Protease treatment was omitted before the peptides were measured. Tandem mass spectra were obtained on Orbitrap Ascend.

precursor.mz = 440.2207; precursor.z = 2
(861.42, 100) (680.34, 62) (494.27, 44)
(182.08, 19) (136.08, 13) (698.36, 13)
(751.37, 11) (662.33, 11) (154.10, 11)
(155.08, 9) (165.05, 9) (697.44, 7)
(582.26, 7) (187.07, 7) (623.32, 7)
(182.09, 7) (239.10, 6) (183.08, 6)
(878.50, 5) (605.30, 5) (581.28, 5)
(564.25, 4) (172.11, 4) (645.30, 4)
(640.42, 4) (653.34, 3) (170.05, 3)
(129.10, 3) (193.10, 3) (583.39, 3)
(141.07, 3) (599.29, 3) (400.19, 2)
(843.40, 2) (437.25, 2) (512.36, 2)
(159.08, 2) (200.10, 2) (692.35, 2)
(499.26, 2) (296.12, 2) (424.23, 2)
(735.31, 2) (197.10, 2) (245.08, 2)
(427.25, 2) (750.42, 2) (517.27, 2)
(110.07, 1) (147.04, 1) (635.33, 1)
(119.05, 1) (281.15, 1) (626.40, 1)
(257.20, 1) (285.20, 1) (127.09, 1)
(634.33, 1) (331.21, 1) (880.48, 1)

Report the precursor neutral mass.
878.427 Da, the result of (m/z minus 1.00728) times 2.

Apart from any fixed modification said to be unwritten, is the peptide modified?
Negative.

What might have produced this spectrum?
QAGEGRVY
ID confidence: 0.99

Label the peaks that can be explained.
y6 = 680.34, y4 = 494.27, y1 = 182.08, imm Y = 136.08, b7 = 698.36, y7 = 751.37, y6-H2O = 662.33, b6-NH3 = 582.26, internal-GE = 187.07, y5 = 623.32, b2-H2O = 182.09, b2-NH3 = 183.08, y5-H2O = 605.30, b6-H2O = 581.28, a2 = 172.11, b6 = 599.29, internal-GEGR = 400.19, y3 = 437.25, internal-GE-CO = 159.08, b2 = 200.10, y2 = 281.15
Probably co-isolated: KKALAAGGY (2+), giving y2 = 239.10, b2 = 257.20, y3 = 296.12, b5 = 512.36, b6 = 583.39, b7 = 640.42, b8 = 697.44, y8 = 750.42